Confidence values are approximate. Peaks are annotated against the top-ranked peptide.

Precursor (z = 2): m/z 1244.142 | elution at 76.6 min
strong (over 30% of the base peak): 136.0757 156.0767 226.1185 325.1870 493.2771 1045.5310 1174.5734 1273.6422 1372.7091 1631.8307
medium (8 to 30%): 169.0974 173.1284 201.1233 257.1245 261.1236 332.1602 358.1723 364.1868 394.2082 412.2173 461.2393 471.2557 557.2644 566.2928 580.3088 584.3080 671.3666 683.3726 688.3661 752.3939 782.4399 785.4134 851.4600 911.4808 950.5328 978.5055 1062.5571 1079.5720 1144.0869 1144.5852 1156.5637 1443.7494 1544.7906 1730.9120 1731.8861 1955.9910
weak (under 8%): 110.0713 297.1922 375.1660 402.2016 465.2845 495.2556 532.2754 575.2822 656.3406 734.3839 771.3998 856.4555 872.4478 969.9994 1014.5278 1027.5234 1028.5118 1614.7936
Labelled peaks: {"y1": 156.0767, "y2": 257.1245, "y3": 358.1723, "y4": 471.2557, "y6": 671.3666, "y7": 785.4134, "y9": 1045.5310, "y10": 1174.5734, "y11": 1273.6422, "y12": 1372.7091, "y13": 1443.7494, "y14": 1544.7906, "y15": 1631.8307, "y18": 1955.9910, "y18++": 978.5055, "y20++": 1062.5571, "y21++": 1144.0869, "b2": 201.1233, "b3": 364.1868, "b4": 461.2393, "b5": 532.2754, "b8": 856.4555, "y9-NH3": 1028.5118, "y10-H2O": 1156.5637, "y15-NH3": 1614.7936, "y18-NH3++": 969.9994, "a2": 173.1284, "internal PA": 169.0974, "internal PQ": 226.1185, "internal YP": 261.1236, "internal PQV": 325.1870, "internal YPA": 332.1602, "internal PYN": 375.1660, "internal PAPQ": 394.2082, "internal PQVS": 412.2173, "internal PAPQV": 493.2771, "internal PYNSI": 575.2822, "internal PAPQVS": 580.3088, "internal PQVSTA": 584.3080, "internal PYNSIL": 688.3661, "immonium H": 110.0713, "immonium Y": 136.0757, "y21++ M+1": 1144.5852}
Ranking:
1. SIYPAPQVSTAVVEPYNSILTTH [very high, 99%]
Explained intensity: 82%
Precursor neutral mass: 2486.269 Da

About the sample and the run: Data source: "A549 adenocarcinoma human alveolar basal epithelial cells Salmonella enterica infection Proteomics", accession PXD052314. Species in the dataset: Escherichia coli and Homo sapiens. Conditions of this sample: strain: A549; material: cells. Take into account that no protease digestion was applied to these peptides. Fragmentation by HCD; spectra measured on Orbitrap Exploris 480.